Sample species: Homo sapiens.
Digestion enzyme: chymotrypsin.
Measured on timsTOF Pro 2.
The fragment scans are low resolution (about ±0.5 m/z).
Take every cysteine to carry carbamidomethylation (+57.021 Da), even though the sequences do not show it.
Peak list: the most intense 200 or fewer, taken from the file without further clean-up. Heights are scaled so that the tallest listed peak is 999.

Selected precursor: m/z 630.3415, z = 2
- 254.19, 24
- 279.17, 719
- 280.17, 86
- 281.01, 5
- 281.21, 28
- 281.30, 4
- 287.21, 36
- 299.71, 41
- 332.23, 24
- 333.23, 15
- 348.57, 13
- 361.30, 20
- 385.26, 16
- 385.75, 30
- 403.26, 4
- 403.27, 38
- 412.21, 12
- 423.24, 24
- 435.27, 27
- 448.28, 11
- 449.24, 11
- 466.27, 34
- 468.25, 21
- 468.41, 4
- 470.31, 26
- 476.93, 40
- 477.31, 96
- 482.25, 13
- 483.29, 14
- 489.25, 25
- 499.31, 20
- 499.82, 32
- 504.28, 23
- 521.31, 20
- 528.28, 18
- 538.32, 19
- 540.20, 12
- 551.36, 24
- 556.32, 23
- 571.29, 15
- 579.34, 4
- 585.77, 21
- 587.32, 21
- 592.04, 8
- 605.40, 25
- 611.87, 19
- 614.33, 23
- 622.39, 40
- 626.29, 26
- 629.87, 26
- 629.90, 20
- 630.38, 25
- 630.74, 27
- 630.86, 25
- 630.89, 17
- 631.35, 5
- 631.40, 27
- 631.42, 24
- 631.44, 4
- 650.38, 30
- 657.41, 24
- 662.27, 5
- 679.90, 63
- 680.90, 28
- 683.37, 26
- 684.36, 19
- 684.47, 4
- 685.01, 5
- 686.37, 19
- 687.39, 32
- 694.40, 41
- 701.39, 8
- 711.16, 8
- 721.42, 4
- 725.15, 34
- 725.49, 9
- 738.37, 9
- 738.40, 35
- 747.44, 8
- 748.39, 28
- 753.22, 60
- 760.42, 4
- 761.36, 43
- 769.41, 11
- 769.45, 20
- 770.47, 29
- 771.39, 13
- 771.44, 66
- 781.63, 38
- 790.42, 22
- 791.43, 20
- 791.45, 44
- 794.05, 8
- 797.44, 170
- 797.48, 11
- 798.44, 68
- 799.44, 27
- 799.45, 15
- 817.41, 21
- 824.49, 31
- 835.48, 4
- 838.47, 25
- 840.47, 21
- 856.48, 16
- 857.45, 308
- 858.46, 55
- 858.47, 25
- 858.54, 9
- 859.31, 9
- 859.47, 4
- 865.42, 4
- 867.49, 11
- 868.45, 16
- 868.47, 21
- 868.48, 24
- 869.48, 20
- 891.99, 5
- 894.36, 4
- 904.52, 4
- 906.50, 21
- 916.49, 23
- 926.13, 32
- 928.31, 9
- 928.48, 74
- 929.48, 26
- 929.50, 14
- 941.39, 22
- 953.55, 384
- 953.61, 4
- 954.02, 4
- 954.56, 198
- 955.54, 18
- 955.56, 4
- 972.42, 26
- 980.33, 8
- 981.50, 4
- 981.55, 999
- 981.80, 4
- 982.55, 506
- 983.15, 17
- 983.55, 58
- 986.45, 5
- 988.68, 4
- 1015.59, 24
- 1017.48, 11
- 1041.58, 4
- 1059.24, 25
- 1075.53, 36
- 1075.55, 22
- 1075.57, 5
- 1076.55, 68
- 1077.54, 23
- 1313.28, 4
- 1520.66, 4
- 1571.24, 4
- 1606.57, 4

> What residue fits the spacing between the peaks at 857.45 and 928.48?
gap=71.03; residue=alanine (A); residue mass=71.04

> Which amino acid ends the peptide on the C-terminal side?
Residue: tyrosine (Y).

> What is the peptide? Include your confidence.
{"ALFAPRDPIPY": "near certain, 99%"}

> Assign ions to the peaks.
y2+ 279.17
b3+ 332.23
b4+ 403.27
y4+ 489.25
b7+ 771.44
y7+ 857.45
y7+ isotope 858.46
b8+ 868.48
y8+ 928.48
y8+ isotope 929.48
a9+ 953.55
b9+ 981.55
y9+ 1075.53

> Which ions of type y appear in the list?
y2, y4, y7, y8 and y9.

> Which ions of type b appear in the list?
b3, b4, b7, b8 and b9.

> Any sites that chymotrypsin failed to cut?
After L2 and F3; 2 in total.